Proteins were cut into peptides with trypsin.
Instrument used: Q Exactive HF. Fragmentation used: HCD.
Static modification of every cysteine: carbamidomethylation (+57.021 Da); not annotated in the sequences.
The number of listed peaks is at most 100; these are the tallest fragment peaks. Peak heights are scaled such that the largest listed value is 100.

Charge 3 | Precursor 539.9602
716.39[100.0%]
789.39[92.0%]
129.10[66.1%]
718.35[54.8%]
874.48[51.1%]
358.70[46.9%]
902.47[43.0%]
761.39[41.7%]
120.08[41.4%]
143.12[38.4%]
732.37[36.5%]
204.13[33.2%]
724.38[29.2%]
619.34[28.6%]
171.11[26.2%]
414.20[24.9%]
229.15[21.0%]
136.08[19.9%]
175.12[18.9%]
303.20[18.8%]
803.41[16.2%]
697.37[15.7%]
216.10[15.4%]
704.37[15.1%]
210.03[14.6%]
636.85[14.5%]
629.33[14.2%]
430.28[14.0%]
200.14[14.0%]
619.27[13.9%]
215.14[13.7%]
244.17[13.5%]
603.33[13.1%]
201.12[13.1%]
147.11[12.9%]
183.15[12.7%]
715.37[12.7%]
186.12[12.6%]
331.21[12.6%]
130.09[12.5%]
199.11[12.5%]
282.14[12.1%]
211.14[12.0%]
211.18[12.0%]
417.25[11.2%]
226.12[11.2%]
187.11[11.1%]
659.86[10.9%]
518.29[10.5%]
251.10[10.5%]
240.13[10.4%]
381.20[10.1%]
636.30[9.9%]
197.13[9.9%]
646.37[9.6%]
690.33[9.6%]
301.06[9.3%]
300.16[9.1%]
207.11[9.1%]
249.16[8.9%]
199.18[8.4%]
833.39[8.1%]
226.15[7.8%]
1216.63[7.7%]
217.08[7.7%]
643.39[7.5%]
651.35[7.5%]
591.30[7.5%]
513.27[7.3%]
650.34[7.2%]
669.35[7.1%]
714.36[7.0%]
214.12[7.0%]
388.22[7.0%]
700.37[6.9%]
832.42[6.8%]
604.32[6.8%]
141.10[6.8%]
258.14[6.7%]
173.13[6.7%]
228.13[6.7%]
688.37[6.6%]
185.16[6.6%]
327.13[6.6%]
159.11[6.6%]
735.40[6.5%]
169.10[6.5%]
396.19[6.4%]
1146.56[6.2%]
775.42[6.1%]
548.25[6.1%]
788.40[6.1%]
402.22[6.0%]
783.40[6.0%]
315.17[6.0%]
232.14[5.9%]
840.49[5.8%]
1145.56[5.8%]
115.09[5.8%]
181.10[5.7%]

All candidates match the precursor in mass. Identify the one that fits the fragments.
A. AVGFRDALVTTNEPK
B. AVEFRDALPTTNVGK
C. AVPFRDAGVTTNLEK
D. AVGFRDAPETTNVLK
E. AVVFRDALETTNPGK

Option: B; peptide: AVEFRDALPTTNVGK. In terms of matched b and y ions, the counts are 6 for A, 16 for B, 4 for C, 5 for D and 6 for E.

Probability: 0.99
Ions assigned: 120.08 (immonium F); 129.10 (y1-H2O); 130.09 (y1-NH3); 143.12 (a2); 147.11 (y1); 171.11 (b2); 181.10 (int(PT-H2O)); 183.15 (int(LP-CO)); 186.12 (y2-H2O); 187.11 (y2-NH3); 199.11 (int(PT)); 204.13 (y2); 211.14 (int(LP)); 214.12 (int(NV)); 216.10 (int(TN)); 282.14 (b3-H2O); 300.16 (b3); 303.20 (y3); 315.17 (int(TNV)); 358.70 (y7++); 414.20 (int(PTTN)); 417.25 (y4); 513.27 (int(PTTNV)); 518.29 (y5); 603.33 (b5); 619.34 (y6); 651.35 (y12-NH3++); 659.86 (y12++); 715.37 (y13-H2O++); 716.39 (y7); 718.35 (b6); 724.38 (y13++); 761.39 (a7); 789.39 (b7); 874.48 (a8); 902.47 (b8)